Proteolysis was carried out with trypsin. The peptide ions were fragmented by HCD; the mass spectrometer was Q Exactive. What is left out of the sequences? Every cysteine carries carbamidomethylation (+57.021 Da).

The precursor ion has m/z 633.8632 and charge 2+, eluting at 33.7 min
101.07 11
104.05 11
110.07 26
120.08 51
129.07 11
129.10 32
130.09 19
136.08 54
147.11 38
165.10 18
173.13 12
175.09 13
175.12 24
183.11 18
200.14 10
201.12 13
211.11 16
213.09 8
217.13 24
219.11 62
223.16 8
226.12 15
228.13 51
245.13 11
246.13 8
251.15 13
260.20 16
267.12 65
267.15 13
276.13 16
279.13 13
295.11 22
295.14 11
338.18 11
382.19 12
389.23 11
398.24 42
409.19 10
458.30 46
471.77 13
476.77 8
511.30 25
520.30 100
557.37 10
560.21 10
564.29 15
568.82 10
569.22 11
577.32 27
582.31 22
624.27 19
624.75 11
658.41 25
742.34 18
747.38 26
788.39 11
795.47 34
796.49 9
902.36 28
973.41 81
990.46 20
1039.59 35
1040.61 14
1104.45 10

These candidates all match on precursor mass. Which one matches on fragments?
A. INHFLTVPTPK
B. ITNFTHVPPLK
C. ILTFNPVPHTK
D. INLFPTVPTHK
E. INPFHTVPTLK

Candidate E, INPFHTVPTLK. Looking at matched b and y ions, we get 5 for A, 3 for B, 2 for C, 5 for D and 12 for E.

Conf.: almost certain, 99%
Interpreted peaks:
147.11 → y1
260.20 → y2
458.30 → y4
557.37 → y5
658.41 → y6
795.47 → y7
398.24 → y7²⁺
471.77 → y8²⁺
1039.59 → y9
520.30 → y9²⁺
577.32 → y10²⁺
228.13 → b2
129.10 → y1-H2O
130.09 → y1-NH3
389.23 → y7-H2O²⁺
511.30 → y9-H2O²⁺
211.11 → b2-NH3
200.14 → a2
173.13 → int(TV-CO)
183.11 → int(TV-H2O)
201.12 → int(TV)
217.13 → int(PF-CO)
245.13 → int(PF)
338.18 → int(HTV)
382.19 → int(PFH)
582.31 → int(PFHTV)
110.07 → immonium H
120.08 → immonium F